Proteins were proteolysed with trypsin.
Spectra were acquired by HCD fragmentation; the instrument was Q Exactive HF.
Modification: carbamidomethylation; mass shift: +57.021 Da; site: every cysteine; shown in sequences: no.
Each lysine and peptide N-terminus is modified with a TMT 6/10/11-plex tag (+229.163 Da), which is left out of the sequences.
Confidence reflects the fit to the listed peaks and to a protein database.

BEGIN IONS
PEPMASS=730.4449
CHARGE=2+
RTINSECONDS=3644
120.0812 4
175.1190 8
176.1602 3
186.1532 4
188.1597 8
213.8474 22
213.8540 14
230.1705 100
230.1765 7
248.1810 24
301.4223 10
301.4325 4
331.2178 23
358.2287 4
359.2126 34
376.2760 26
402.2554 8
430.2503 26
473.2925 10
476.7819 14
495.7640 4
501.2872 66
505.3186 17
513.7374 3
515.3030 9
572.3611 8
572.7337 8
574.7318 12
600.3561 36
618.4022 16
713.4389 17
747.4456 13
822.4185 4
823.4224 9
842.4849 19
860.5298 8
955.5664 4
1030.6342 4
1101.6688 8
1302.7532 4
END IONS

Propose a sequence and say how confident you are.
EAAVLELEK (0.99)

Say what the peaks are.
230.1705 -> cleaved tag; 331.2178 -> a1; 359.2126 -> b1; 376.2760 -> y1; 402.2554 -> a2; 430.2503 -> b2; 473.2925 -> a3; 501.2872 -> b3; 505.3186 -> y2; 572.3611 -> a4; 600.3561 -> b4; 618.4022 -> y3; 713.4389 -> b5; 747.4456 -> y4; 842.4849 -> b6; 860.5298 -> y5; 955.5664 -> b7; 1030.6342 -> y7; 1101.6688 -> y8

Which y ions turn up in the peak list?
y1, y2, y3, y4, y5, y7 and y8.

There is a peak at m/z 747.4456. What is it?
m/z 747.4456 represents y4, namely the last 4 residues (ELEK), charge 1+.

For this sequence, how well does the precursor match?
Using the theoretical m/z of 730.4422, one obtains an error of +3.6 ppm.

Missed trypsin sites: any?
None were missed.